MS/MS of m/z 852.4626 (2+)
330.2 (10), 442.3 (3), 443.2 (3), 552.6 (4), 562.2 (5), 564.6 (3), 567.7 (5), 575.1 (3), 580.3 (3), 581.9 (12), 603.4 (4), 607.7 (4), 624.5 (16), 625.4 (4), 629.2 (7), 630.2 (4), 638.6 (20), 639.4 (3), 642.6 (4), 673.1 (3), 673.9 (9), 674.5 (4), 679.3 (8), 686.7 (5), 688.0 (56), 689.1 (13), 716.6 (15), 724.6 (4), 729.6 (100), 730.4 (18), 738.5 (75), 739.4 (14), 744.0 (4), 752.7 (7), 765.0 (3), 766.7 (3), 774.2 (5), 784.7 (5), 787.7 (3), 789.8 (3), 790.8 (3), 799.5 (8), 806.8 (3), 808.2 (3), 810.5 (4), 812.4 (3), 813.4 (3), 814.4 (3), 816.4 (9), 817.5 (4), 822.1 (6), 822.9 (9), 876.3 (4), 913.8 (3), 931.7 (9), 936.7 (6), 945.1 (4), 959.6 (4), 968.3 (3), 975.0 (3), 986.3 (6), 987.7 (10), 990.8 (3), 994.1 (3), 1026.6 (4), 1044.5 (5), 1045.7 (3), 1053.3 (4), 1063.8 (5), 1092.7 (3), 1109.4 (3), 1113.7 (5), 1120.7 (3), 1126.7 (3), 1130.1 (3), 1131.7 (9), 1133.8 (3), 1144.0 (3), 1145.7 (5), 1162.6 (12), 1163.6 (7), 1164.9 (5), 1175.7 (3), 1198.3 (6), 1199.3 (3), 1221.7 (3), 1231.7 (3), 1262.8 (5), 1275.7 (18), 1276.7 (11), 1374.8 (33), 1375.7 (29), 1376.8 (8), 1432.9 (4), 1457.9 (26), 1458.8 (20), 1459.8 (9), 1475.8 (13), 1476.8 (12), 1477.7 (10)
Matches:
1. SILQMSLDHHIVTPL (confidence 0.99)
Modifications: none | Elemental formula: C76H126N20O22S | Monoisotopic mass: 1702.9076 Da | Error: +1.8 ppm | Cleavages seen: 9 of 14 | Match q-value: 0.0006 | From protein: Inter-alpha-trypsin inhibitor heavy chain H2 (ITIH2, P19823) | Position in protein: 611-625 | Organism: Homo sapiens | Cleavage: one end was not made by the enzyme
Assigned peaks: 330.2 y(3)+, 442.3 b(4)+, 581.9 b(10)++, 638.6 b(11)++, 679.3 y(6)+, 688.0 b(12)++, 729.6 b(13)-H2O++, 738.5 b(13)++, 816.4 y(7)+, 817.5 y(7)+ iso1, 1026.6 y(9)-H2O+, 1044.5 y(9)+, 1045.7 y(9)+ iso1, 1131.7 y(10)+, 1162.6 b(10)+, 1163.6 b(10)+ iso1, 1275.7 b(11)+, 1276.7 b(11)+ iso1, 1374.8 b(12)+, 1375.7 b(12)+ iso1, 1457.9 b(13)-H2O+, 1475.8 b(13)+, 1476.8 b(13)+ iso1

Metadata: Derived from Homo sapiens. Sample conditions: material: blood plasma, immunodepleted of 14 abundant proteins. The protease used was trypsin. Fragmentation by CID; spectra measured on LTQ Orbitrap Elite. Fragment masses are of low resolution, good to about 0.5 m/z.